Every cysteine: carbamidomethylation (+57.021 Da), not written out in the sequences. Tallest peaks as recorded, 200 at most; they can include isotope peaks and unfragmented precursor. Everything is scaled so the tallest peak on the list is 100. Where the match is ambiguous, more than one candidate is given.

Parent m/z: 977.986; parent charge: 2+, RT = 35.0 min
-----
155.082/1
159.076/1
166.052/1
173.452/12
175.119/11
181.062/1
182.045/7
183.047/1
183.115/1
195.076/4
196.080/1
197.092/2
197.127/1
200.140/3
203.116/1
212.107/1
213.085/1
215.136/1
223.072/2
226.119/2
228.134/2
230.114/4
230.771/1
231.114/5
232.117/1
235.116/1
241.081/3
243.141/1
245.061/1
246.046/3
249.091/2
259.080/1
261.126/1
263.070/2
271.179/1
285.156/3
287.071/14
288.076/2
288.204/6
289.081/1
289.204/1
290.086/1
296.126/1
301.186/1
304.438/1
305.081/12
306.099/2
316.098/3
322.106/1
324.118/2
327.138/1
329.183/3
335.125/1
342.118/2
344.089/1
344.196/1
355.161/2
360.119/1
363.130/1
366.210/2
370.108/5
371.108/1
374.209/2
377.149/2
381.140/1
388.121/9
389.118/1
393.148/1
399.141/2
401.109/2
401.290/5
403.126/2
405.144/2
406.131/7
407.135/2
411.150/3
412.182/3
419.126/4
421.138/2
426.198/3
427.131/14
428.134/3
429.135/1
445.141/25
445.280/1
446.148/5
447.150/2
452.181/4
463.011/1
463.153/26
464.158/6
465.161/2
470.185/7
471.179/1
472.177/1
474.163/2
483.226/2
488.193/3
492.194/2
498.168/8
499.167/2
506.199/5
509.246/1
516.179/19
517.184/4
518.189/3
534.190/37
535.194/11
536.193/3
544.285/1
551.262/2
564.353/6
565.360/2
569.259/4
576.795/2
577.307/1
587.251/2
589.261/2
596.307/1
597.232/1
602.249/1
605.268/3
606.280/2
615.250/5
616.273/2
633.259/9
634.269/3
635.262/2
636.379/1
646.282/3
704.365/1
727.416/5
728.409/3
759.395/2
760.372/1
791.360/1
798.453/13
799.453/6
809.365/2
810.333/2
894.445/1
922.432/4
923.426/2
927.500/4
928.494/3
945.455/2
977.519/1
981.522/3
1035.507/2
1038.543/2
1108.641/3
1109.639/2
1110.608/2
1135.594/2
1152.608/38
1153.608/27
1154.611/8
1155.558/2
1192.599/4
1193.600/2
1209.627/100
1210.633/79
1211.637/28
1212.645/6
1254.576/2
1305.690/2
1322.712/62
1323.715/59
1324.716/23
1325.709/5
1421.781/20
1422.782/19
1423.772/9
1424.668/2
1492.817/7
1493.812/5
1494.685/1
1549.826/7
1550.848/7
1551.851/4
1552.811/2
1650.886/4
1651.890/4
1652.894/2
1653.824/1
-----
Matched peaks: y1 +R = 175.119, y2 +I = 288.204, y3 +I = 401.290, y4 +Y = 564.353, y5 +Y = 727.416, y6 +A = 798.453, y7 +E = 927.500, y9 +PQ = 1152.608, y10 +G = 1209.627, y11 +L = 1322.712, y12 +V = 1421.781, y13 +A = 1492.817, y14 +G = 1549.826, y15 +T = 1650.886, b2 +[+42.0106]-DM[+15.9949] = 305.081, b3 +T = 406.131, b4 +G = 463.153, b5 +A = 534.190, b6 +V = 633.259, y2-NH3 = 271.179, y9-NH3 = 1135.594, y10-NH3 = 1192.599, y10-H2O(2+) = 596.307, y11-NH3 = 1305.690, b2-CH4SO = 241.081, b2-H2O = 287.071, b3-H2O = 388.121, b4-H2O = 445.141, b5-H2O = 516.179, b6-CH4SO = 569.259, b6-H2O = 615.250, internal GP = 155.082, internal TG = 159.076, internal PQ = 226.119, internal GAV = 228.134, internal TGA = 230.114, internal M[+15.9949]T = 249.091, internal TGAV = 329.183, internal PQE = 355.161, internal M[+15.9949]TGA = 377.149, internal GPQE = 412.182, internal PQEA = 426.198, internal PQEAY = 589.261, b2-H2O M+1 = 288.076, b3 M+1 = 407.135, b4-H2O M+1 = 446.148, b4-H2O M+2 = 447.150, b4 M+1 = 464.158, b4 M+2 = 465.161, b5-H2O M+1 = 517.184, b5-H2O M+2 = 518.189, b5 M+1 = 535.194, b5 M+2 = 536.193, y4 M+1 = 565.360, b6 M+1 = 634.269, y6 M+1 = 799.453, y9 M+1 = 1153.608, y9 M+2 = 1154.611, y10-NH3 M+1 = 1193.600, y10 M+1 = 1210.633, y10 M+2 = 1211.637, y10 M+3 = 1212.645, y11 M+1 = 1323.715, y11 M+2 = 1324.716, y11 M+3 = 1325.709, y12 M+1 = 1422.782, y13 M+1 = 1493.812, y15 M+1 = 1651.890, y15 M+2 = 1652.894
Sequence: [+42.0106]-DM[+15.9949]TGAVLGPQEAYYIIR (confidence 0.85); another sequence or form (confidence 0.15)
Theoretical neutral mass: 1953.9506 Da
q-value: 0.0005
Source protein: L-methionine gamma-lyase (FN1419, Q8RDT4)

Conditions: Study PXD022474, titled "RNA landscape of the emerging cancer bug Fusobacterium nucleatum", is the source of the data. The sample was sourced from Fusobacterium nucleatum subsp. nucleatum ATCC 23726. Experimental condition: strain: ATCC 23726. Proteolysis was carried out with trypsin. MS instrument: Orbitrap Fusion | fragmentation: HCD.